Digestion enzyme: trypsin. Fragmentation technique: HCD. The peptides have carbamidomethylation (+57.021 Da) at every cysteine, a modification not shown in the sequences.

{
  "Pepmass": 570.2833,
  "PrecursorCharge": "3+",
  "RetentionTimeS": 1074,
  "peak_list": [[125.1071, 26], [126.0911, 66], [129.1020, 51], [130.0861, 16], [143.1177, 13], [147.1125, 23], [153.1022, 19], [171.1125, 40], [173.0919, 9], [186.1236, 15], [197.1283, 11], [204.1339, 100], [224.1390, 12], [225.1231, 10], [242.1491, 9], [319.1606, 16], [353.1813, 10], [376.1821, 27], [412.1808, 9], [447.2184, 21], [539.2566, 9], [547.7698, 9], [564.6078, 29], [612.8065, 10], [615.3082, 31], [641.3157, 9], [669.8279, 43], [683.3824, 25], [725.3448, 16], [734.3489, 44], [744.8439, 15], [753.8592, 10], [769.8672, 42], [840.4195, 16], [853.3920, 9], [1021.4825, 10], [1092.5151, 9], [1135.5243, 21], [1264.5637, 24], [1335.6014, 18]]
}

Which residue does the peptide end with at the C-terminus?
Lysine (K)

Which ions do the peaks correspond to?
147.1125 y1
204.1339 y2
319.1606 y3
376.1821 y4
447.2184 y5
615.3082 y7
840.4195 y10
612.8065 y15^2
641.3157 y16^2
669.8279 y17^2
734.3489 y18^2
769.8672 y19^2
171.1125 b1
242.1491 b2
547.7698 b13^2
129.1020 y1-H2O
130.0861 y1-NH3
186.1236 y2-H2O
224.1390 b2-H2O
225.1231 b2-NH3
353.1813 b3-H2O
539.2566 b13-NH3^2
744.8439 b18-NH3^2
143.1177 a1
564.6078 precursor-NH3^3
412.1808 internal PAAGD

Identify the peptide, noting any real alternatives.
[+42.0106]-KAEGGGGGGRPGAPAAGDGK
Probability correct: 0.99

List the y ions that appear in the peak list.
y1, y2, y3, y4, y5, y7, y10, y15, y16, y17, y18 and y19.

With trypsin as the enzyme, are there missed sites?
The peptide has 1, after K1.